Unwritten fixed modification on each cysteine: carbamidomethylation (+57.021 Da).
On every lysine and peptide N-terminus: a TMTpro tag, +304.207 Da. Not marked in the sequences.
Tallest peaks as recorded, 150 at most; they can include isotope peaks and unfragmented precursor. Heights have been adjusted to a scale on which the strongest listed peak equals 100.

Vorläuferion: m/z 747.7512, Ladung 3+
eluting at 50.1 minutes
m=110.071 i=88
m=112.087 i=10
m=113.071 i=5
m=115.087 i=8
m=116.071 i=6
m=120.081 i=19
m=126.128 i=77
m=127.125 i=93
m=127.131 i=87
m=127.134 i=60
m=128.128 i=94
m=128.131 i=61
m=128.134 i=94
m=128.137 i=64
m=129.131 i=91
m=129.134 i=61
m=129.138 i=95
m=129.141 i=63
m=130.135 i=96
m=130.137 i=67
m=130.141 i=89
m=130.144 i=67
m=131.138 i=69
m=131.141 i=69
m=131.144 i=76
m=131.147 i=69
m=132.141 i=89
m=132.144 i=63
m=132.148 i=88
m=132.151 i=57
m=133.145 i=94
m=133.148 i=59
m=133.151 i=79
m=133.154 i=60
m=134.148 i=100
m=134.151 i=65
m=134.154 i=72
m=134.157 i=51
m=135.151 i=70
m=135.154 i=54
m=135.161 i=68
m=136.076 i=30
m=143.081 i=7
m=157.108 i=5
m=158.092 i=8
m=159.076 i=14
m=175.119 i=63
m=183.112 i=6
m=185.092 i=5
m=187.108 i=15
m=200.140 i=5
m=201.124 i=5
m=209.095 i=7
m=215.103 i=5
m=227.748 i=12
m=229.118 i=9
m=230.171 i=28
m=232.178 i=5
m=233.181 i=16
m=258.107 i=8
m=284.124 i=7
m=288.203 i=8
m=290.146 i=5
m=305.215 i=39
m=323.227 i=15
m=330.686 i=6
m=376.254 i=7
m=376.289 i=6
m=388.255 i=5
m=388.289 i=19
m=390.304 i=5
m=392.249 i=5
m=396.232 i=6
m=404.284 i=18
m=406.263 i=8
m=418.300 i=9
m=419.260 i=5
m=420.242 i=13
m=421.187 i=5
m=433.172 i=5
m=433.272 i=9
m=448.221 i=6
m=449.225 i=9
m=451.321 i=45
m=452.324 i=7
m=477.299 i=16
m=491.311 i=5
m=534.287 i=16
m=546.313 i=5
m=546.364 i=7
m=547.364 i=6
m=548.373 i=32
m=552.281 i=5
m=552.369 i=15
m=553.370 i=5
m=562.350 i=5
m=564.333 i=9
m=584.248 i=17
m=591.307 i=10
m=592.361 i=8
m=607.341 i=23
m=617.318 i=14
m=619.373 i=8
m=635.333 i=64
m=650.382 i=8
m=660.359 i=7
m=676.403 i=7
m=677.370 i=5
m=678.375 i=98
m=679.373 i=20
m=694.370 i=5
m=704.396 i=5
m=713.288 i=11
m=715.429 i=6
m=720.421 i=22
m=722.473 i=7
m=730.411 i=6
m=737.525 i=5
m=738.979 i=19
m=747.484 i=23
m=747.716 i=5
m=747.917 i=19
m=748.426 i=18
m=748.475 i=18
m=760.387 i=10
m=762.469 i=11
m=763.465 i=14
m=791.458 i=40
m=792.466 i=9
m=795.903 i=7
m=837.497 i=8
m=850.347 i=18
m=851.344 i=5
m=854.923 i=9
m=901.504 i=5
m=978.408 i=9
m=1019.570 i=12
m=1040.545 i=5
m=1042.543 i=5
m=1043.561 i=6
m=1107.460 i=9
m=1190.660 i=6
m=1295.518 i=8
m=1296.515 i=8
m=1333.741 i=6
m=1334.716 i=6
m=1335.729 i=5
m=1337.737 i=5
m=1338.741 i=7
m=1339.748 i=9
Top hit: VSTIGYLNDHDAVTK (prob. 99%)
Modified residues: only the fixed ones | Error: +0.9 ppm | Backbone bonds with an ion: 9 of 14 | Neutral mass: 2240.232 Da | Order not fixed by the main ion series: I4-G5, Y6-H10
What each peak is: reporter (134.148), reporter (130.135), reporter (129.138), reporter (128.128), reporter (128.134), reporter (133.145), reporter (127.125), reporter (129.131), reporter (130.141), reporter (132.141), reporter (132.148), imm. H (110.071), reporter (127.131), reporter (133.151), reporter (126.128), reporter (131.144), reporter (134.154), reporter (135.151), reporter (131.138), reporter (131.141), reporter (131.147), reporter (135.161), reporter (130.144), reporter (130.137), reporter (134.151), reporter (128.137), reporter (132.144), reporter (129.141), reporter (129.134), reporter (128.131), reporter (133.154), reporter (127.134), reporter (133.148), reporter (132.151), reporter (135.154), reporter (134.157), y1 (451.321), whole tag (305.215), imm. Y (136.076), b1 (404.284), y2 (552.369), b5 (762.469), b11²⁺ (760.387), y5 (837.497), b3 (592.361), b12²⁺ (795.903), y1 isotope (452.324), y4 (722.473), a1 (376.289), internal GYLN (448.221), b10-NH3²⁺ (694.370), y2 isotope (553.370), b2 (491.311), y5²⁺ (419.260)

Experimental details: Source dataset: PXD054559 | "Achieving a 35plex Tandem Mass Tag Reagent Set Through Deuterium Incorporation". The analysed material came from Homo sapiens. The sample: material: cells. The peptides come from proteins digested with trypsin. For these spectra the fragmentation method was HCD.